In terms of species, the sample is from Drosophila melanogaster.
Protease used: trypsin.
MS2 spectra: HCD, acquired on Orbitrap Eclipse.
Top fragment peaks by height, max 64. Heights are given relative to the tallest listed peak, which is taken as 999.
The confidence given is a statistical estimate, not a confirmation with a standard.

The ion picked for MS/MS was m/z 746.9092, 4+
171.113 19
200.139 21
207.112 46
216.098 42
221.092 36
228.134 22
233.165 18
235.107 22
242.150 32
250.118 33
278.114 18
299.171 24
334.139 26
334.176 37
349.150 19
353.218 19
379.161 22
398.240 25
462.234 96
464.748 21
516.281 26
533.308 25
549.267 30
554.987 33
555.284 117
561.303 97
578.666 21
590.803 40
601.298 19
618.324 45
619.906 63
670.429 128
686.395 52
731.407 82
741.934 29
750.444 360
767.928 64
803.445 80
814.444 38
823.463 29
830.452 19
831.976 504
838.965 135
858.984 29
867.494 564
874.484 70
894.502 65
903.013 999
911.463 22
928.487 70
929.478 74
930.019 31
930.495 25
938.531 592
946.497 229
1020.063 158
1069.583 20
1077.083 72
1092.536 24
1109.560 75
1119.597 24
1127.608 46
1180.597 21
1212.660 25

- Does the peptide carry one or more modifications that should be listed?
  Affirmative: carbamidomethylation on C15.

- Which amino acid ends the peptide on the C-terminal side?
  It is lysine (K).

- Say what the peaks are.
  619.906 -> y11++; 670.429 -> y12++; 750.444 -> y13++; 831.976 -> y14++; 554.987 -> y14+++; 867.494 -> y15++; 578.666 -> y15+++; 903.013 -> y16++; 938.531 -> y17++; 1020.063 -> y18++; 1077.083 -> y19++; 1127.608 -> y20++; 1212.660 -> y22++; 221.092 -> b2; 334.176 -> b3; 462.234 -> b4; 561.303 -> b5; 618.324 -> b6; 731.407 -> b7; 946.497 -> b9; 1109.560 -> b10; 1180.597 -> b11; 741.934 -> y13-NH3++; 823.463 -> y14-NH3++; 858.984 -> y15-NH3++; 894.502 -> y16-NH3++; 930.019 -> y17-NH3++; 601.298 -> b6-NH3; 814.444 -> b8-H2O; 928.487 -> b9-H2O; 929.478 -> b9-NH3; 1092.536 -> b10-NH3; 533.308 -> a5; 171.113 -> int. GI; 200.139 -> int. QV-CO; 207.112 -> int. YA-CO; 216.098 -> int. TN; 228.134 -> int. QV; 235.107 -> int. YA; 242.150 -> int. IQ; 250.118 -> int. NY-CO; 278.114 -> int. NY; 299.171 -> int. GIQ; 349.150 -> int. NYA; 379.161 -> int. TNY; 398.240 -> int. GIQV

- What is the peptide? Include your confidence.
  YGIQVGLTNYAAAYC[+57.0215]TGLLVARRVLNK (99%)